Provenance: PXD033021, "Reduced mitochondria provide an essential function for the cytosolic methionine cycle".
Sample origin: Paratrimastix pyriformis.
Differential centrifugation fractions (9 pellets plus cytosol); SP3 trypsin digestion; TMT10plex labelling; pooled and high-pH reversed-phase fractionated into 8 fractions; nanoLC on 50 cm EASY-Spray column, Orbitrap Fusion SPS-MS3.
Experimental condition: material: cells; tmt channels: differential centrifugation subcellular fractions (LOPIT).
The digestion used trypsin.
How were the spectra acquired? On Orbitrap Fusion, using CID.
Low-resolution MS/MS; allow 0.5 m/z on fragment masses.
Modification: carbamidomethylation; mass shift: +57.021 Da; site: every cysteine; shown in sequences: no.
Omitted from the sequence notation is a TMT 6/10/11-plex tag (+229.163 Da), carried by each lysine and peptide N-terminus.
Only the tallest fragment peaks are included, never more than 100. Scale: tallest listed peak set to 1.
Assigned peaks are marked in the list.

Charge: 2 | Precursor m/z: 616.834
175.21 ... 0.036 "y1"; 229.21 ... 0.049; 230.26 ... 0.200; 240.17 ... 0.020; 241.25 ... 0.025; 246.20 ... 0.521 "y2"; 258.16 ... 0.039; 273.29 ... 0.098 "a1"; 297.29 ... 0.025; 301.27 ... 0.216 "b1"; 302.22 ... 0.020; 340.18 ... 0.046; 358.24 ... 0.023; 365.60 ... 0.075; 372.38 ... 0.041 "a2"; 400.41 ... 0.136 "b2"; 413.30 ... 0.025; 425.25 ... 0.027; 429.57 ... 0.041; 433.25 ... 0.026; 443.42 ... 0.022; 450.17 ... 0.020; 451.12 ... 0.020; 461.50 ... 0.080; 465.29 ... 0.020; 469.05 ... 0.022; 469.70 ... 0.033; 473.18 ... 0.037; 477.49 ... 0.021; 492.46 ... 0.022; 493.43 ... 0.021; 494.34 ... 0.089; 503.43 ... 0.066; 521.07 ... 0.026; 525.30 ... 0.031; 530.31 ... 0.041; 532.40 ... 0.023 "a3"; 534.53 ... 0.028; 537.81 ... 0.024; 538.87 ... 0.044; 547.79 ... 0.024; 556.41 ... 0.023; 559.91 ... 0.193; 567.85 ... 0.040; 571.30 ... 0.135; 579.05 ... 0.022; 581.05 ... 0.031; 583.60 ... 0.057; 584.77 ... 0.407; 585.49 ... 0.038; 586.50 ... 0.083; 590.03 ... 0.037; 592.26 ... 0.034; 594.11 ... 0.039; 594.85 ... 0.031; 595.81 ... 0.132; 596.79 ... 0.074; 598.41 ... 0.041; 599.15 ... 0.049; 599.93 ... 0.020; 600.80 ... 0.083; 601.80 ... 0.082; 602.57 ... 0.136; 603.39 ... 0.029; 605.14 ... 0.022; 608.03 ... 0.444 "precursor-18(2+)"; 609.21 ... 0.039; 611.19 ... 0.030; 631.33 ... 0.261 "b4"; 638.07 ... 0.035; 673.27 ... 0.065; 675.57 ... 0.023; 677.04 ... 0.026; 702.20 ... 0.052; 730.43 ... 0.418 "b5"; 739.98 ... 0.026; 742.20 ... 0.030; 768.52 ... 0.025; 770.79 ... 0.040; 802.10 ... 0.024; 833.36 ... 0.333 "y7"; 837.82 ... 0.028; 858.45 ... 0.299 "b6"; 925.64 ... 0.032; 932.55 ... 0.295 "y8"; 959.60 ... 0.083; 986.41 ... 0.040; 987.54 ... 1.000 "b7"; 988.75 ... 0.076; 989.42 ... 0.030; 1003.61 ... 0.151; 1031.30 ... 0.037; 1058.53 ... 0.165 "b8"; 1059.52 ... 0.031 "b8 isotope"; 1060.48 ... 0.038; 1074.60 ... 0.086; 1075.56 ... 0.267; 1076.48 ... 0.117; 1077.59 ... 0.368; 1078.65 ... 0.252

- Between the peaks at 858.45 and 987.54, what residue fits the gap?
  The step is 129.09; glutamate (E) has residue mass 129.04 and matches it.

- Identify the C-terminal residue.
  That is arginine (R).

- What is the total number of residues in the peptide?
  Residue count: 9.

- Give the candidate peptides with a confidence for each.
  AVCAVQEAR
Estimated confidence: 0.99

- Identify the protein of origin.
  Uncharacterized protein (PAPYR_2636, A0ABQ8UPS6), residues 531 to 539.